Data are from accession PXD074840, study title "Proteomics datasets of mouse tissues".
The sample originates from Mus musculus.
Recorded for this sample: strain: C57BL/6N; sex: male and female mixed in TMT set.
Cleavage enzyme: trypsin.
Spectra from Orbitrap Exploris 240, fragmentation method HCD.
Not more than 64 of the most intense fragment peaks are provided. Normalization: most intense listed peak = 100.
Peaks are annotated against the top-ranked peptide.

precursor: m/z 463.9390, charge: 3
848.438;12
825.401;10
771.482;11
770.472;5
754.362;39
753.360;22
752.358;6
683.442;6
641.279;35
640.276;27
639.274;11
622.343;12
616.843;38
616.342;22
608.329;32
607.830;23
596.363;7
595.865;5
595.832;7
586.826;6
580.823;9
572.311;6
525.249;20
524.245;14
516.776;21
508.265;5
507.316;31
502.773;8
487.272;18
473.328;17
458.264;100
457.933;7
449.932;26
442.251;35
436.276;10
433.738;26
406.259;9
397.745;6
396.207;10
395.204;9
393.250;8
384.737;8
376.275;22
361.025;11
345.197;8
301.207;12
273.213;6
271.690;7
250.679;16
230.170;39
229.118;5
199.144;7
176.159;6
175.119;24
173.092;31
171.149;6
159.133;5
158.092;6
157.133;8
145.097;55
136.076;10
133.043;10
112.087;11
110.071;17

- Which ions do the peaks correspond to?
  458.264 (precursor-NH3^3) | 230.170 (whole tag) | 442.251 (b5^2) | 507.316 (y2) | 433.738 (b5-NH3^2) | 376.275 (y1) | 622.343 (y3) | 848.438 (y5) | 112.087 (imm R-NH3) | 384.737 (b4^2) | 502.773 (y6^2) | 457.933 (precursor-H2O^3) | 271.690 (b2^2)

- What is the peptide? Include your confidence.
  [+229.1629]-RRPEDMK[+229.1629] (99%)

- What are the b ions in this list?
  b2, b4 and b5.

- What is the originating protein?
  Oxygen-dependent coproporphyrinogen-III oxidase, mitochondrial (Cpox, P36552), residues 132 to 138.

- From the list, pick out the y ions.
  y1, y2, y3, y5 and y6.